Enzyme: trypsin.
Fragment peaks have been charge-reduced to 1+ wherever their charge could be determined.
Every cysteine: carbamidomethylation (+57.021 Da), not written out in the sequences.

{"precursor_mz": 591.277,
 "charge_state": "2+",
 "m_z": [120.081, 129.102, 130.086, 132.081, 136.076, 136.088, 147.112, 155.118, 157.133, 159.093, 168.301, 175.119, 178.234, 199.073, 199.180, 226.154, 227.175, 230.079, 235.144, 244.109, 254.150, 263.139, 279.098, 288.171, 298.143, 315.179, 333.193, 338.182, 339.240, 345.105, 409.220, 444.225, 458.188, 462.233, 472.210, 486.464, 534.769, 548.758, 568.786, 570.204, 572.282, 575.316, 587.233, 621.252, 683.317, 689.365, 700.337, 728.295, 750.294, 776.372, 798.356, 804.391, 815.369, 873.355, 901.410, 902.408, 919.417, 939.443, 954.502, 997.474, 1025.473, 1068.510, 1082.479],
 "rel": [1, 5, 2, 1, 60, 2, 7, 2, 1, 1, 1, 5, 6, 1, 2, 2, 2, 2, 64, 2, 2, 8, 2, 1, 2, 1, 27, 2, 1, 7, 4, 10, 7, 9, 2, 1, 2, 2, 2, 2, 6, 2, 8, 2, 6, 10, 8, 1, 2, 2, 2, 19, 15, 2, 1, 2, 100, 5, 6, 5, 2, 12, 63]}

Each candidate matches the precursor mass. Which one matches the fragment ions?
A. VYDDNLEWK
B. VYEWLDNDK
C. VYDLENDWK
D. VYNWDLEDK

A (VYDDNLEWK).

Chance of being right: 99%
Matched peaks: 919.417 (y_7), 235.144 (a_2), 1082.479 (y_8), 136.076 (immonium Y), 333.193 (y_2), 804.391 (y_6), 689.365 (y_5), 444.225 (y_3-H2O), 462.233 (y_3), 263.139 (b_2), 345.105 (int DDN), 147.112 (y_1), 458.188 (int DDNL), 129.102 (y_1-H2O), 279.098 (int YD), 130.086 (y_1-NH3), 575.316 (y_4), 230.079 (int DN), 902.408 (y_7-H2O M+1), 901.410 (y_7-H2O), 159.093 (immonium W), 315.179 (y_2-H2O)